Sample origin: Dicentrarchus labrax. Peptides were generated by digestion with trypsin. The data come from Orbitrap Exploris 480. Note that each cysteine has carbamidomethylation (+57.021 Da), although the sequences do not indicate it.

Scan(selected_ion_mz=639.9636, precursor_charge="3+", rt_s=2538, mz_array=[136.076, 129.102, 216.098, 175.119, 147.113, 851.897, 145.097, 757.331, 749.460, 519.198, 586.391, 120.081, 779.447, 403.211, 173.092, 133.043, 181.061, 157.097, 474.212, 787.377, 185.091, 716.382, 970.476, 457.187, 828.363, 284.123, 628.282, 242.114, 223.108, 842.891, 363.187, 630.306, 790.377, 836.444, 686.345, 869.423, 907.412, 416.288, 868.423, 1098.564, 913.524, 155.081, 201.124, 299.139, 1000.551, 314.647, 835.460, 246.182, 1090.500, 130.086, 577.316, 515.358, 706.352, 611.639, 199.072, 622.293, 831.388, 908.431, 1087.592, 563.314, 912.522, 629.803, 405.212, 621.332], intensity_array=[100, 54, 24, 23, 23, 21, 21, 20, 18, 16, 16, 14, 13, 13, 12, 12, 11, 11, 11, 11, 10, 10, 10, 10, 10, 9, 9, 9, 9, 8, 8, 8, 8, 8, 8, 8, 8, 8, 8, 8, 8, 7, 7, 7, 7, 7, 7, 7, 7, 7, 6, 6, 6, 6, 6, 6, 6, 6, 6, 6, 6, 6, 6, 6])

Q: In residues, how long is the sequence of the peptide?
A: 16 residues in total.

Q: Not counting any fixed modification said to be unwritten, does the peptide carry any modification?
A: None.

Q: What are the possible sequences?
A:
  SQESDLCKTYELTTDK (prob. 0.99)

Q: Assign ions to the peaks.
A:
y1-H2O: 129.102
y1-NH3: 130.086
imm(C(cam)): 133.043
imm(Y): 136.076
y1: 147.113
y3-H2O^2+: 173.092
b2-NH3: 199.072
b2: 216.098
y3: 363.187
y5: 577.316
y10^2+: 629.803
y10^2+ isotope: 630.306
y11^2+: 686.345
y13^2+: 787.377
y14-H2O^2+: 842.891
y14^2+: 851.897
y7: 869.423
y15-NH3^2+: 907.412
y8: 970.476
y9: 1098.564

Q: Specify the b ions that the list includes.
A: b2.